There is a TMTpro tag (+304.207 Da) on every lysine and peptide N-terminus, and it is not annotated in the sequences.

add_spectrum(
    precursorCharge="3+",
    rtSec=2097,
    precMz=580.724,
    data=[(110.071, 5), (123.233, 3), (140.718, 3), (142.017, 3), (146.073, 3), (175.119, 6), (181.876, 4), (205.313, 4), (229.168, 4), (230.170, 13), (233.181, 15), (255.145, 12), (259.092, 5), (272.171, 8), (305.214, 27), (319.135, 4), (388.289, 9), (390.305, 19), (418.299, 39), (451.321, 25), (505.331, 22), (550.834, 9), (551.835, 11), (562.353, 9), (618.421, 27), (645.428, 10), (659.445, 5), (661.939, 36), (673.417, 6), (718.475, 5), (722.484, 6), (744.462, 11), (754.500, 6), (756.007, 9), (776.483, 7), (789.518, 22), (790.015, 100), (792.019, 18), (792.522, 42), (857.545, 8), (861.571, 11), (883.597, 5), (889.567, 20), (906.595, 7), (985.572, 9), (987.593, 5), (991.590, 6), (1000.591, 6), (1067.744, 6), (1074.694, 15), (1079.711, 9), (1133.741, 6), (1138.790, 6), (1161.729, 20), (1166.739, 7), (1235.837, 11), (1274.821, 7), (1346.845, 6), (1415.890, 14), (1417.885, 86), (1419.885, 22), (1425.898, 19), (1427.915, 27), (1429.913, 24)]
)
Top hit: ISPAALKK, very high
Molecular formula: C62[13C]21H145N13[15N]6O19; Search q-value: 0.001; Protein: Pyrroline-5-carboxylate reductase 2 (PYCR2, Q96C36); Taxon: Homo sapiens
Ions assigned: cleaved tag = 305.214; a1 = 390.305; b1 = 418.299; y1 = 451.321; b2 = 505.331; y6++ = 618.421; b7++ = 645.428; y7++ = 661.939; b4 = 673.417; b5 = 744.462; b6 = 857.545; y4 = 1067.744; y5 = 1138.790; y6 = 1235.837

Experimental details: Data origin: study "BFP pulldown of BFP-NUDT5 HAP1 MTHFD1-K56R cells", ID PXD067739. Species of origin: Homo sapiens. The study looks for proteins that interact with NUDT5 by pulling down BFP-tagged NUDT5 from HAP1 cells carrying the MTHFD1 K56R mutation. Cells were grown in full IMDM, IMDM with dialysed FBS, or dialysed medium with adenosine; a catalytically inactive NUDT5 E112Q variant was also tested, and NUDT5 knockout cells served as control. Samples were in duplicate and multiplexed with TMT. BFP immunoprecipitation, FASP digestion, TMT labelling, pooling, high-pH fractionation into six fractions; nanoLC C18 30 min gradient on Orbitrap Fusion Lumos, DDA with HCD MS2 and a targeted inclusion list. Sample details: strain: HAP1; material: cells; genotype: MTHFD1 K56R; extract: BFP pulldown. Peptides were produced with trypsin as the protease. Instrument = Orbitrap Fusion Lumos; fragmentation = HCD.